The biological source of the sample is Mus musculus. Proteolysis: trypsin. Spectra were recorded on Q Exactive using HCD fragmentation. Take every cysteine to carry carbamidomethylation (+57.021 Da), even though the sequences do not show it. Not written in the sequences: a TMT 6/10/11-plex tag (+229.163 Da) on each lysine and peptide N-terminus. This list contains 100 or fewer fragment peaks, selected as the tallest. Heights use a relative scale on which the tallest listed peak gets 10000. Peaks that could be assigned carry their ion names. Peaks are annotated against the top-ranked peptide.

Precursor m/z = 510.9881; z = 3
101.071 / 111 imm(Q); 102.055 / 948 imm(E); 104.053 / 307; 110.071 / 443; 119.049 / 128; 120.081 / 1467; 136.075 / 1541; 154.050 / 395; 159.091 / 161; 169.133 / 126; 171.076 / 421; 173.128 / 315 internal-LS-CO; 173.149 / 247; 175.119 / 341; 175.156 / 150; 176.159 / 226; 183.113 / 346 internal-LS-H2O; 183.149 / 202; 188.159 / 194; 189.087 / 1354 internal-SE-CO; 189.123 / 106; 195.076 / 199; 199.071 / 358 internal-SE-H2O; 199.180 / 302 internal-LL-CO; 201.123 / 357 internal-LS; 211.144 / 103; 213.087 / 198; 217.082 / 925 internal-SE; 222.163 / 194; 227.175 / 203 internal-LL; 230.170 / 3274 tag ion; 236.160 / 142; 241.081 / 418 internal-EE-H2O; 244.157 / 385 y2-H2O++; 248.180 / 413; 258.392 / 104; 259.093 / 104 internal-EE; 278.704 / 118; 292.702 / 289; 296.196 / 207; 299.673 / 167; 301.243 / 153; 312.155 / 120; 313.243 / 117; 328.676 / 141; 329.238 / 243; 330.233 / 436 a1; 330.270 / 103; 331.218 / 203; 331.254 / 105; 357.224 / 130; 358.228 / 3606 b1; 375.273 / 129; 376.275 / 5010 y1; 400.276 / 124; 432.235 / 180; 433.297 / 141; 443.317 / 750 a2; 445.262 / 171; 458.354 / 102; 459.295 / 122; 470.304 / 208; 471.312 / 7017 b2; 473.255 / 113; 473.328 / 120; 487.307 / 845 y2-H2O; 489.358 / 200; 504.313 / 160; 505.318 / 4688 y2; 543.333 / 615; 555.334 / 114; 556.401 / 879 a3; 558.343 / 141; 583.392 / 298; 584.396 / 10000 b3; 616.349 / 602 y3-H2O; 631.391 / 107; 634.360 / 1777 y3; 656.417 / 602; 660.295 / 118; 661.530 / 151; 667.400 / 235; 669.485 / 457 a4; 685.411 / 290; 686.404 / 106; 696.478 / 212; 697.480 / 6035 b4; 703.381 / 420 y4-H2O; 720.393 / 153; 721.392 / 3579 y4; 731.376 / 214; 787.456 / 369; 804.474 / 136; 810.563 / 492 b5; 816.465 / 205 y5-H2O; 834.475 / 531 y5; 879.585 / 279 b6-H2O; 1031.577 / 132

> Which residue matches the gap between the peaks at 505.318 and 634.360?
The gap is 129.042, which matches glutamate (E), residue mass 129.043.

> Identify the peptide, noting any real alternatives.
QLLLLSEEK
P(correct): 0.99